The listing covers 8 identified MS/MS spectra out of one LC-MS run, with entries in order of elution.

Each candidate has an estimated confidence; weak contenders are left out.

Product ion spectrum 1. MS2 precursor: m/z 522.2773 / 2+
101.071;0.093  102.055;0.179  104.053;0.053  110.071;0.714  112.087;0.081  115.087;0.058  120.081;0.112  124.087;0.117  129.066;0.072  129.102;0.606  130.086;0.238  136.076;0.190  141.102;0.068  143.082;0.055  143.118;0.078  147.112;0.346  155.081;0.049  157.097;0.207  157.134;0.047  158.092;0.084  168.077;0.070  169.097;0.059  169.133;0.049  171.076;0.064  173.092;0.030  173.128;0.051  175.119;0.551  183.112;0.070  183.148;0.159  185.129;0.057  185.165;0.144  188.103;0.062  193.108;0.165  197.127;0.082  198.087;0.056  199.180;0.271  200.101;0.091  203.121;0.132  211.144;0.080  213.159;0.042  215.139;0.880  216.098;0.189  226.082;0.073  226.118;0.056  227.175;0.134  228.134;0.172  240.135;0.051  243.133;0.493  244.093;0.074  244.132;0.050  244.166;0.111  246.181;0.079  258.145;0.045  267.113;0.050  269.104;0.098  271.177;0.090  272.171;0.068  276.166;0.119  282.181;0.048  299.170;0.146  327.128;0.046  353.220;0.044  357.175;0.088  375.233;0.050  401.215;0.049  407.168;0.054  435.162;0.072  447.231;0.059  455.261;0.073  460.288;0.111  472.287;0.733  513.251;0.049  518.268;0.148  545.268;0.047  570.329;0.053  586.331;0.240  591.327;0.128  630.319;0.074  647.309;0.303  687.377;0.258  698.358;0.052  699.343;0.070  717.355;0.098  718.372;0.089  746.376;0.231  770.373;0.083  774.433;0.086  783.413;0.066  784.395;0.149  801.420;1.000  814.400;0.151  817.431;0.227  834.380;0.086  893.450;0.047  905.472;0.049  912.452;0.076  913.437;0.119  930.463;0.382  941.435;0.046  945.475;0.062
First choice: IENTNPVTR
Confidence in the match: secure, 99%
Bond coverage: 8 of 8; Observed mass: 1042.540 Da
Assignments: y1 (175.119), y2 (276.166), y3 (375.233), y4 (472.287), y5 (586.331), y6 (687.377), y7 (801.420), y7(2+) (401.215), y8 (930.463), b2 (243.133), b3 (357.175), y1-17 (158.092), y4-17 (455.261), y4-17(2+) (228.134), y7-18 (783.413), y7-17 (784.395), y8-18 (912.452), y8-17 (913.437), a2 (215.139), imm E (102.055), imm R-17 (112.087)

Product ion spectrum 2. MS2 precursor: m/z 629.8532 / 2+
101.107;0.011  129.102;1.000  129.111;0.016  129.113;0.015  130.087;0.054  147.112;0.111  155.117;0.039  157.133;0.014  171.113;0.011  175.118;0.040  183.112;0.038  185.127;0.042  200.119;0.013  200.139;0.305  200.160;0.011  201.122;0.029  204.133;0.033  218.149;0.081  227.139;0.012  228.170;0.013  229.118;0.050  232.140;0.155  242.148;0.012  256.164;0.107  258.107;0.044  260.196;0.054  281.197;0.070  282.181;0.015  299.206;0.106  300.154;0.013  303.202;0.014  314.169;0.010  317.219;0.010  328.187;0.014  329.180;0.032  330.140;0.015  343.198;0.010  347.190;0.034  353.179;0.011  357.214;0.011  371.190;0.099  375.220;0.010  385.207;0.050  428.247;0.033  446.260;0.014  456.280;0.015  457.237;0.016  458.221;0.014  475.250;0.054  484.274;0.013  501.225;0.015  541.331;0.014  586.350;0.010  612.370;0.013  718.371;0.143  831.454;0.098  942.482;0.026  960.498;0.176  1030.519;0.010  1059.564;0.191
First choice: AKVELSGVQEAK
Confidence in the match: secure, 99%
Bond coverage: 9 of 11; Observed mass: 1257.692 Da
Assignments: y1 (147.112), y2 (218.149), y3 (347.190), y4 (475.250), y7 (718.371), y8 (831.454), y9 (960.498), y10 (1059.564), b2 (200.139), b3 (299.206), b4 (428.247), b5 (541.331), b7(2+) (343.198), y1-18 (129.102), y1-17 (130.087), y2-17 (201.122), y3-18 (329.180), y4-18 (457.237), y4-17 (458.221), y9-18 (942.482), b2-17 (183.112), b3-18 (281.197), b3-17 (282.181), int KV (228.170), int VE (229.118), int QE (258.107), int KVE (357.214), imm K (101.107)

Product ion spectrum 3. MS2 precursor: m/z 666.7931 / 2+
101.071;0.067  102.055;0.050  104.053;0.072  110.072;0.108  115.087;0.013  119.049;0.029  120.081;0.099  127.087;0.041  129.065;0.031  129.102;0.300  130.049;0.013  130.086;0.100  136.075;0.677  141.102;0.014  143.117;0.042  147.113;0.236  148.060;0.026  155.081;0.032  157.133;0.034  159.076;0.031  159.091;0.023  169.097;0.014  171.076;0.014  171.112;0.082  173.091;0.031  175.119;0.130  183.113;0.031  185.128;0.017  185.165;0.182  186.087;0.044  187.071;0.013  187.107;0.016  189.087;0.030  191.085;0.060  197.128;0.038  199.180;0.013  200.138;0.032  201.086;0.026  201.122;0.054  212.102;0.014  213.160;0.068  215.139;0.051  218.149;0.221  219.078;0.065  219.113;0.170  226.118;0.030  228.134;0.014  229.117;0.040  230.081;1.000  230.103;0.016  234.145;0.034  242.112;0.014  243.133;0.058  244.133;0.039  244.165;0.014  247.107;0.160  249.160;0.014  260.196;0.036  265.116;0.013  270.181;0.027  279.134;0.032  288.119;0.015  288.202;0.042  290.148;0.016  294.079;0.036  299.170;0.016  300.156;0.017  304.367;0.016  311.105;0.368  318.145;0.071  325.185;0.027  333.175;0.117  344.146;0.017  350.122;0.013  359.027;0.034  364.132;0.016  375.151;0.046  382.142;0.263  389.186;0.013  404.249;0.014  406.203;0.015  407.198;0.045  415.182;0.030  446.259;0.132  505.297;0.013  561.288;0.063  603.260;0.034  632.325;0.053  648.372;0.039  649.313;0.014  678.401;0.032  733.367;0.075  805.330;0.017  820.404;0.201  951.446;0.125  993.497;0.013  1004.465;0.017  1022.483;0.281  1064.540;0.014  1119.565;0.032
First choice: YM[Oxidation]AMSTADLDAK
Confidence in the match: secure, 99%
Bond coverage: 10 of 11; Observed mass: 1331.572 Da
Assignments: y1 (147.113), y2 (218.149), y3 (333.175), y4 (446.259), y5 (561.288), y6 (632.325), y7 (733.367), y8 (820.404), y9 (951.446), y10 (1022.483), b2 (311.105), b3 (382.142), y1-18 (129.102), y1-17 (130.086), y2-18 (200.138), y2-17 (201.122), y10-18 (1004.465), b2-64 (247.107), b3-64 (318.145), b3-18 (364.132), int TA-18 (155.081), int AD-28 (159.076), int ST-18 (171.076), int TA (173.091), int AD (187.071), int ST (189.087), int M[Oxidation]A-28 (191.085), int M[Oxidation]A (219.078), int DL (229.117), int TAD (288.119), int ADL (300.156), int DLD (344.146), int M[Oxidation]AM (350.122), int STAD (375.151), int ADLD (415.182), imm M (104.053), imm Y (136.075)

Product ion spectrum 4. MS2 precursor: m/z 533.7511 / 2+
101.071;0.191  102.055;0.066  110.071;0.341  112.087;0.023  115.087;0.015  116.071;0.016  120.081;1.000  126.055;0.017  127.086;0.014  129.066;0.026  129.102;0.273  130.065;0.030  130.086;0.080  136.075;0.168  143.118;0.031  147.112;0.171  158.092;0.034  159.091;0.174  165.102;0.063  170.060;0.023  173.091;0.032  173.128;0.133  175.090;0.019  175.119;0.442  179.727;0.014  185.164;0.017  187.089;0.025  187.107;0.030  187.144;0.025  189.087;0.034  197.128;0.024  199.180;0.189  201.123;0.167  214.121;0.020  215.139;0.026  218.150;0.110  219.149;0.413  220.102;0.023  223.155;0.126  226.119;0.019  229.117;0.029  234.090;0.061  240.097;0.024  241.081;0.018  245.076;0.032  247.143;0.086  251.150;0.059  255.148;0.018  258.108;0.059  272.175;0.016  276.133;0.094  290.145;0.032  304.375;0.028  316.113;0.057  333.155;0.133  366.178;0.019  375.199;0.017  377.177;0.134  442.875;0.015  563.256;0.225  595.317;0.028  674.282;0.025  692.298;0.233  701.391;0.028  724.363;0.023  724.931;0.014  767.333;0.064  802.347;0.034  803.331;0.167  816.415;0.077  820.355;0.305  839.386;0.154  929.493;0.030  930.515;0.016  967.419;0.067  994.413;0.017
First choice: VFQEWSDR
Confidence in the match: secure, 99%
Bond coverage: 7 of 7; Observed mass: 1065.488 Da
Assignments: y1 (175.119), y2 (290.145), y3 (377.177), y4 (563.256), y5 (692.298), y6 (820.355), y7 (967.419), b2 (247.143), b3 (375.199), y1-17 (158.092), y5-18 (674.282), y6-18 (802.347), y6-17 (803.331), a2 (219.149), int QE-18 (240.097), int QE (258.108), int FQ (276.133), imm Q (101.071), imm E (102.055), imm R-17 (112.087), imm F (120.081), imm W (159.091)

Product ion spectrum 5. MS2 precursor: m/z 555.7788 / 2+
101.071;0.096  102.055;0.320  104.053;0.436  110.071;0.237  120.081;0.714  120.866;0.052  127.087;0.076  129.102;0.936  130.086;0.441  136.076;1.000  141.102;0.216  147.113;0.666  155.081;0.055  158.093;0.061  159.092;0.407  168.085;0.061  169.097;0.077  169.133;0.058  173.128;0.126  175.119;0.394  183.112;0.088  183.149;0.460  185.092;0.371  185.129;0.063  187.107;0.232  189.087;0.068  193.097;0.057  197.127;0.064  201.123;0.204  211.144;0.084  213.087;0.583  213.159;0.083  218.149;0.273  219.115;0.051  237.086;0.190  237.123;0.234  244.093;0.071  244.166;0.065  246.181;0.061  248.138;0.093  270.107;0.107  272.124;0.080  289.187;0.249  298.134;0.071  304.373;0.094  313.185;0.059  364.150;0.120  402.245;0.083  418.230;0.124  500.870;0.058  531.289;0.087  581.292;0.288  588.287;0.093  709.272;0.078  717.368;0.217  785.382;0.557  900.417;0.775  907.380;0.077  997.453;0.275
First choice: LPDGFYEAAK
Confidence in the match: secure, 99%
Bond coverage: 8 of 9; Observed mass: 1109.543 Da
Assignments: y1 (147.113), y2 (218.149), y3 (289.187), y4 (418.230), y5 (581.292), y7 (785.382), y9 (997.453), b2 (211.144), y1-18 (129.102), y1-17 (130.086), y2-17 (201.123), a2 (183.149), int PD-28 (185.092), int PD (213.087), int PDG (270.107), int EAA (272.124), int YEA (364.150), imm E (102.055), imm F (120.081), imm Y (136.076)

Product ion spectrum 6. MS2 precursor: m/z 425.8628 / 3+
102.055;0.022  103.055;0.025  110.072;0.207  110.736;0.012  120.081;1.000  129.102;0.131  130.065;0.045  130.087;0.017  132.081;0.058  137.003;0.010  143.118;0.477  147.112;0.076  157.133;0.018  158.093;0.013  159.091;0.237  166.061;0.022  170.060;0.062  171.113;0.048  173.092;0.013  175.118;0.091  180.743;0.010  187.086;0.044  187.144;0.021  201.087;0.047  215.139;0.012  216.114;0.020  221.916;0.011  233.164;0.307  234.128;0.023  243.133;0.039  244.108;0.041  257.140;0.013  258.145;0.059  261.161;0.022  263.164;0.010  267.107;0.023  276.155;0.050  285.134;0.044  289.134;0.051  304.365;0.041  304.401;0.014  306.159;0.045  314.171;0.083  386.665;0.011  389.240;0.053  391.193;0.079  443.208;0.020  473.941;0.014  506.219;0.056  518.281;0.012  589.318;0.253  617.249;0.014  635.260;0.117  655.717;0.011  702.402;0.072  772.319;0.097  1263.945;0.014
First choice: GLWFHEDSER
Confidence in the match: probable, 90%
Bond coverage: 6 of 9; Observed mass: 1274.567 Da
Assignments: y1 (175.118), y3 (391.193), y4 (506.219), y5 (635.260), y6 (772.319), y6(2+) (386.665), b2 (171.113), y1-17 (158.093), y5-18 (617.249), a2 (143.118), int FH-28 (257.140), int HE (267.107), int FH (285.134), imm E (102.055), imm H (110.072), imm F (120.081), imm W (159.091)

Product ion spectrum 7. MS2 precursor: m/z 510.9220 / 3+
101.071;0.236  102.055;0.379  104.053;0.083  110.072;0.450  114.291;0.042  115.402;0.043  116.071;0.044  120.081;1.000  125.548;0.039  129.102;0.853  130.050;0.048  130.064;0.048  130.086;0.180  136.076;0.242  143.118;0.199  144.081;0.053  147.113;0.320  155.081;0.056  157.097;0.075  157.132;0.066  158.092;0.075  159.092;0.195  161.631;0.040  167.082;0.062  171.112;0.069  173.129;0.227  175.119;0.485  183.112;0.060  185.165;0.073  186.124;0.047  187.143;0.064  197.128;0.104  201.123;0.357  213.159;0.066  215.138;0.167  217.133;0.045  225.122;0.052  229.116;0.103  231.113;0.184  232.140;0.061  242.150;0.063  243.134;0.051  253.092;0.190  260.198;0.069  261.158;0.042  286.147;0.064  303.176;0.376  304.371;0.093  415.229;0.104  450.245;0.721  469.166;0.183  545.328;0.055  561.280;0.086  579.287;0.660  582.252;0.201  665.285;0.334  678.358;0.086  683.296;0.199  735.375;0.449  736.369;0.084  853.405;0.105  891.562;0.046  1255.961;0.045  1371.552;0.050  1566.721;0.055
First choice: TDHDLTIGVEFGAR
Confidence in the match: secure, 99%
Bond coverage: 9 of 13; Observed mass: 1529.744 Da
Assignments: y1 (175.119), y3 (303.176), y4 (450.245), y5 (579.287), y6 (678.358), y7 (735.375), b4 (469.166), b5 (582.252), b6 (683.296), b8 (853.405), y1-17 (158.092), y3-17 (286.147), y5-18 (561.280), b6-18 (665.285), int GV-28 (129.102), int IG-28 (143.118), int GV (157.097), int IG (171.112), int LT-28 (187.143), int LT-18 (197.128), int DL-28 (201.123), int LT (215.138), int DL (229.116), int DH (253.092), imm E (102.055), imm H (110.072), imm F (120.081)

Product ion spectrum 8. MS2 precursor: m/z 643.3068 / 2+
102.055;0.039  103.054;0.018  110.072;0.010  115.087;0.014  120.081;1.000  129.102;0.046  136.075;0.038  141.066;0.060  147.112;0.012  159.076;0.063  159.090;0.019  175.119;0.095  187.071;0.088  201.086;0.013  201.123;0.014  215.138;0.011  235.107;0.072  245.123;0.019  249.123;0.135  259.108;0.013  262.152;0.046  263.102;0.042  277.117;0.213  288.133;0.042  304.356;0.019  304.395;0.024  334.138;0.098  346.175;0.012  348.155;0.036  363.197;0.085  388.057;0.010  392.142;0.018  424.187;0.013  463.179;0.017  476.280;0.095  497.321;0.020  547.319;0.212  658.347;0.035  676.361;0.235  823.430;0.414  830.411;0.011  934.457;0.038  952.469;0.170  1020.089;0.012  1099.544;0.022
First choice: ADFEFEALTSR
Confidence in the match: secure, 99%
Bond coverage: 9 of 10; Observed mass: 1284.599 Da
Assignments: y1 (175.119), y2 (262.152), y3 (363.197), y4 (476.280), y5 (547.319), y6 (676.361), y7 (823.430), y8 (952.469), y9 (1099.544), b2 (187.071), b3 (334.138), b4 (463.179), y2-17 (245.123), y3-17 (346.175), y6-18 (658.347), y8-18 (934.457), a2 (159.076), int EA (201.086), int LT (215.138), int DF-28 (235.107), int FE-28 (249.123), int FE-18 (259.108), int DF (263.102), int FE (277.117), int FEA (348.155), int DFE (392.142), int FEF (424.187), imm E (102.055), imm F (120.081)

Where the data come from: Sample organism: Prorocentrum donghaiense. Recorded for this sample: material: cells (field phytoplankton); setting: coastal sea, dinoflagellate bloom area; extract: tryptic peptides, high-pH reversed-phase fraction. The digest was prepared with trypsin. Peptides were fragmented with HCD and the spectra were recorded on Q Exactive HF.